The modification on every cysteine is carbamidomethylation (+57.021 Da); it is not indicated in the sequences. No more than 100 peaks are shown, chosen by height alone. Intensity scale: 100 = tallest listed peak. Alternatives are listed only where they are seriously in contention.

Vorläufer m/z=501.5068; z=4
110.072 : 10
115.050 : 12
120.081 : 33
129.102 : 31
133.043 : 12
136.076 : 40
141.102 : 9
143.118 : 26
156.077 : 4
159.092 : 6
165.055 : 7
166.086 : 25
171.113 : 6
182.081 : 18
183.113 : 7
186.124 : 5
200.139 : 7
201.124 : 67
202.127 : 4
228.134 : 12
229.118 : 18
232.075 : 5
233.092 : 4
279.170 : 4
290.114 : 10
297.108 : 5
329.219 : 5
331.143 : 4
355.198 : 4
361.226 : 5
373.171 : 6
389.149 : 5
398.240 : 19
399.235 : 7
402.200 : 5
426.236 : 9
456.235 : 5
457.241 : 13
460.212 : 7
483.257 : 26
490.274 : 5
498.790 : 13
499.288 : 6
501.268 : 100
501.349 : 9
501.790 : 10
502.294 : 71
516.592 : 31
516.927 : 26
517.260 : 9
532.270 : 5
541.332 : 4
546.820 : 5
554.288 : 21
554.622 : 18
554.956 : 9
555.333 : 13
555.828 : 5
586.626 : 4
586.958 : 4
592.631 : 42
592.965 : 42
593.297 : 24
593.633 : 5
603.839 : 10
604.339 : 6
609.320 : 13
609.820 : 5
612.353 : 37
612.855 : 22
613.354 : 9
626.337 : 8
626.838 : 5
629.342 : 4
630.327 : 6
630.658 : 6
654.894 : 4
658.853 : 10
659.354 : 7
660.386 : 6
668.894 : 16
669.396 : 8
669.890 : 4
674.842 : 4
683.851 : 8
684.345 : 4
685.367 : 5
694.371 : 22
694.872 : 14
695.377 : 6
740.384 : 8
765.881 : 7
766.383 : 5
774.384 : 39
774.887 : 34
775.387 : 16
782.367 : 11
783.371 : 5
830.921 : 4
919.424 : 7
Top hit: GGLDICAVKAVHGKDGKDY
Probability correct: 0.99
Runners-up: n/a
Modifications: only the fixed ones | Molecular formula: C86H139N25O28S | Mass error: +1.9 ppm | Cleavages seen: 11 of 18 | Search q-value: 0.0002 | Protein match: Synapsin-2 (SYN2, Q92777) | Protein's organism: Homo sapiens
What each peak is: 182.081 (y1); 297.108 (y2); 782.367 (y7); 919.424 (y8); 460.212 (y8²⁺); 609.320 (y11²⁺); 658.853 (y12²⁺); 694.371 (y13²⁺); 774.384 (y14²⁺); 516.592 (y14³⁺); 830.921 (y15²⁺); 554.288 (y15³⁺); 592.631 (y16³⁺); 630.327 (y17³⁺); 115.050 (b2); 228.134 (b3); 685.367 (y13-H2O²⁺); 765.881 (y14-NH3²⁺); 200.139 (a3); 331.143 (int. CAV); 389.149 (int. DIC); 110.072 (imm. H); 133.043 (imm. C(cam)); 136.076 (imm. Y); 516.927 (y14³⁺ 13C); 517.260 (y14³⁺ 13C2); 554.622 (y15³⁺ 13C); 554.956 (y15³⁺ 13C2); 592.965 (y16³⁺ 13C); 593.297 (y16³⁺ 13C2); 593.633 (y16³⁺ 13C3); 609.820 (y11²⁺ 13C); 630.658 (y17³⁺ 13C); 659.354 (y12²⁺ 13C); 694.872 (y13²⁺ 13C); 695.377 (y13²⁺ 13C2); 766.383 (y14-NH3²⁺ 13C); 774.887 (y14²⁺ 13C); 775.387 (y14²⁺ 13C2); 783.371 (y7 13C)

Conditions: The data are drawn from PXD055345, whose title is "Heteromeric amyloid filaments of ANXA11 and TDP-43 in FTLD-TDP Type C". In terms of species, the sample is from Homo sapiens. Sample details: material: prefrontal cortex, sarkosyl-insoluble filament extract; clinical group: FTLD-TDP type C; extract: sarkosyl-insoluble, chymotrypsin digest; fraction: 4. Enzyme used for proteolysis: chymotrypsin. How were the spectra acquired? On Q Exactive Plus, using HCD.